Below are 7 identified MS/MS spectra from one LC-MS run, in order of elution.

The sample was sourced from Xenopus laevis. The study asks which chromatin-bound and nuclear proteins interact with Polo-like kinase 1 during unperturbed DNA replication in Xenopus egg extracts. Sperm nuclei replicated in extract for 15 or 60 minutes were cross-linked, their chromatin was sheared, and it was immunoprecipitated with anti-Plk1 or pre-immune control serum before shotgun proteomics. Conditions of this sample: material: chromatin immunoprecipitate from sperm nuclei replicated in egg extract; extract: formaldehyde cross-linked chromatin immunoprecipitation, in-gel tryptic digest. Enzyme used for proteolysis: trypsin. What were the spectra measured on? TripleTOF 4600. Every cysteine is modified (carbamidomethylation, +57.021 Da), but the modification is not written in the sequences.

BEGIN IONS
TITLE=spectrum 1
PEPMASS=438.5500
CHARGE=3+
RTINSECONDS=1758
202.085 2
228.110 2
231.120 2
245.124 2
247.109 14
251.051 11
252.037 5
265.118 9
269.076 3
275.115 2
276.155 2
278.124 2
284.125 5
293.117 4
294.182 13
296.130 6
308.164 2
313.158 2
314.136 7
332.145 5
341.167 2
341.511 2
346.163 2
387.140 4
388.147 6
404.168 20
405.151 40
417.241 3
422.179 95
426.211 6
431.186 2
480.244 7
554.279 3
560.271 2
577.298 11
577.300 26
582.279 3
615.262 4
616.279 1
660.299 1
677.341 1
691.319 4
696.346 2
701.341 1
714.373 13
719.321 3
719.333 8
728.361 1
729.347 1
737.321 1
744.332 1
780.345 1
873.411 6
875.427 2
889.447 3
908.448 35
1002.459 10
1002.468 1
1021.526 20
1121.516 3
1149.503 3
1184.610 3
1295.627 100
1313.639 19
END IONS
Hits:
1) EYIGHHPGEFK [confident, 99%]
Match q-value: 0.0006
Observed mass: 1312.628 Da
Peak labels: 908.448 y8; 1021.526 y9; 294.182 y2; 577.298 y5; 1002.459 b9-H2O; 265.118 a2; 480.244 y4; 426.211 y7²⁺; 873.411 b8-H2O; 284.125 internal PGE; 332.145 internal GHH; 293.117 b2; 1149.503 b10-H2O; 719.321 b6-H2O; 560.271 y5-NH3; 696.346 y6-H2O

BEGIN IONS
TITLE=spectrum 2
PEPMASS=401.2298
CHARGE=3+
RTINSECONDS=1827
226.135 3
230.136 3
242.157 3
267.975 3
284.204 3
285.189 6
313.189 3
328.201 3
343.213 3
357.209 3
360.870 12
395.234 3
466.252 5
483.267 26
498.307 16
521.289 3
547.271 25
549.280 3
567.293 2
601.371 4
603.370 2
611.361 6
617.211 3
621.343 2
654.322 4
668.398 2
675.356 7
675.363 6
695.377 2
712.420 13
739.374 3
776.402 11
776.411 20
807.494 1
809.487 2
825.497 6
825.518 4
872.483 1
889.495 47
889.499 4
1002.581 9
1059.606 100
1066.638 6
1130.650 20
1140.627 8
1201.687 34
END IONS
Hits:
1) AAGLLTKPQM(+15.99)R [confident, 99%]
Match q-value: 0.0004
Observed mass: 1200.668 Da
Peak labels: 1059.606 y9; 889.495 y7; 1201.687 p; 483.267 y4-CH4SO; 547.271 y4; 1130.650 y10; 776.411 y6; 712.420 y6-CH4SO; 1002.581 y8; 675.363 y5; 825.497 y7-CH4SO; 1066.638 y10-CH4SO; 395.234 p-H2O³⁺; 313.189 b4; 872.483 y7-NH3

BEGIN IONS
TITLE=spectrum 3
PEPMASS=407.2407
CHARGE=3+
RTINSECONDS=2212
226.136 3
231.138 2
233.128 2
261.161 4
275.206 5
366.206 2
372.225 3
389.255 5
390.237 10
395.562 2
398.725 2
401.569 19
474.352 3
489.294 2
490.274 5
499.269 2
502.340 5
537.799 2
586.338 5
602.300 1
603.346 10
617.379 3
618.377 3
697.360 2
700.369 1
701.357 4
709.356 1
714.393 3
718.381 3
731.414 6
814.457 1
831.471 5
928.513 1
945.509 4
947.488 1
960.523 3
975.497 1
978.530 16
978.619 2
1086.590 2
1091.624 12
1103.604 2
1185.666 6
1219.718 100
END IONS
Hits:
1) KIFLDNVDKK [confident, 99%]
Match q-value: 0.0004
Observed mass: 1218.700 Da
Peak labels: 1219.718 p; 401.569 p-NH3³⁺; 978.530 y8; 1091.624 y9; 390.237 y3; 603.346 y5; 731.414 b6; 502.340 b4; 389.255 b3; 275.206 y2; 831.471 y7; 701.357 y6-NH3; 945.509 b8; 261.161 internal IF; 372.225 b3-NH3; 714.393 b6-NH3; 718.381 y6; 960.523 y8-H2O; 537.799 y9-NH3²⁺; 366.206 b6²⁺; 489.294 y4; 700.369 y6-H2O

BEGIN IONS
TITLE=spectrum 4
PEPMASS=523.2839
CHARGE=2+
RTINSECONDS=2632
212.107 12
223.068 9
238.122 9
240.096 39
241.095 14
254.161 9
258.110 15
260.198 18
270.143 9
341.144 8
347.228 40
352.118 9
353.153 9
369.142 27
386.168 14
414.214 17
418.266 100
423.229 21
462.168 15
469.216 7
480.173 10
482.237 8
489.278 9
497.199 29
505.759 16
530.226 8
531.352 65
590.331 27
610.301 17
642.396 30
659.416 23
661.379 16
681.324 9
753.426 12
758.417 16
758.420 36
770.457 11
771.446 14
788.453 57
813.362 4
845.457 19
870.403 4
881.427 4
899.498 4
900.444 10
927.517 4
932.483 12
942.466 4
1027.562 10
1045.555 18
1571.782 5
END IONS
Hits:
1) EQEQIASLK [confident, 99%]
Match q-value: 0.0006
Observed mass: 1044.553 Da
Peak labels: 418.266 y4; 531.352 y5; 788.453 y7; 347.228 y3; 240.096 b2-H2O; 497.199 b4-H2O; 369.142 b3-H2O; 659.416 y6; 260.198 y2; 1045.555 p; 258.110 b2; 386.168 internal QEQ; 681.324 b6-H2O; 881.427 b8-H2O; 899.498 y8-NH3

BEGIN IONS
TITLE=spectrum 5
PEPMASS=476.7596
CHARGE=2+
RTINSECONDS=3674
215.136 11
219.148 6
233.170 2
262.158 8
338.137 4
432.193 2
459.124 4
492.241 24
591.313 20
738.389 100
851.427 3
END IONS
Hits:
1) TLFVTESR [probable, 90%]
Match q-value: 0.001
Observed mass: 951.505 Da
Peak labels: 738.389 y6; 492.241 y4; 591.313 y5; 215.136 b2

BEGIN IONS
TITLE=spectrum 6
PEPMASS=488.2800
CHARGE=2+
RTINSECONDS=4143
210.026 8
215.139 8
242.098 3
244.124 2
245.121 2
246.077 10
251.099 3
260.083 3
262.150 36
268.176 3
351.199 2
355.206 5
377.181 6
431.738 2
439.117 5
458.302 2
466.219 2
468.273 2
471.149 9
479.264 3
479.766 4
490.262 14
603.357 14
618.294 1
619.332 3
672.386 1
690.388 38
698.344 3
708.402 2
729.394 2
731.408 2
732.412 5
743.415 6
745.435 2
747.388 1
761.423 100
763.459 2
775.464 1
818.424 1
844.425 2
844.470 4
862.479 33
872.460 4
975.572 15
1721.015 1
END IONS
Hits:
1) ITASLLDSR [confident, 99%]
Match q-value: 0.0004
Observed mass: 974.545 Da
Peak labels: 761.423 y7; 690.388 y6; 262.150 y2; 862.479 y8; 603.357 y5; 490.262 y4; 215.139 b2; 377.181 y3; 743.415 y7-H2O; 355.206 b4-H2O; 479.766 p-NH3²⁺; 844.470 y8-H2O; 479.264 p-H2O²⁺; 245.121 y2-NH3; 431.738 y8²⁺; 468.273 b5-H2O; 672.386 y6-H2O

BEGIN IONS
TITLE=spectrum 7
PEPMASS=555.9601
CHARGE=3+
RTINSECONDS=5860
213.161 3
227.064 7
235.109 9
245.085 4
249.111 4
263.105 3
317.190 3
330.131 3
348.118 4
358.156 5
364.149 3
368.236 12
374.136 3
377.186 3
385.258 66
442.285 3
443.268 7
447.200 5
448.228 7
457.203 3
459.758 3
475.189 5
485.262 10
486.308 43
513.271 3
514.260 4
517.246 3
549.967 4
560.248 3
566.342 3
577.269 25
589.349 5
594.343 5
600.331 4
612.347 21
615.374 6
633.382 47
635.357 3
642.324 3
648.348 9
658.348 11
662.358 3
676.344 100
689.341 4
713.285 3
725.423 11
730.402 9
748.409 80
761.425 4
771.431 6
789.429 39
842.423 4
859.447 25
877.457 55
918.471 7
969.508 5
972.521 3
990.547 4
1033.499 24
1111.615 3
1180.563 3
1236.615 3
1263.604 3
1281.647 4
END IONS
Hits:
1) KTM(+15.99)AEVLEDFTPIR [confident, 99%]
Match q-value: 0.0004
Observed mass: 1664.858 Da
Peak labels: 676.344 b6; 748.409 y6; 385.258 y3; 877.457 y7; 633.382 y5; 486.308 y4; 789.429 b7; 577.269 b5; 859.447 y7-H2O; 1033.499 b9; 612.347 b6-CH4SO; 368.236 y3-NH3; 725.423 b7-CH4SO; 730.402 y6-H2O; 235.109 internal DF-CO; 648.348 a6; 448.228 b4; 918.471 b8; 615.374 y5-H2O; 771.431 b7-H2O; 549.967 p-H2O³⁺; 990.547 y8; 377.186 b3; 972.521 y8-H2O; 1263.604 b11-H2O; 213.161 internal VL; 263.105 internal DF; 317.190 y5²⁺; 513.271 b5-CH4SO; 517.246 b9²⁺; 560.248 b5-NH3; 1180.563 b10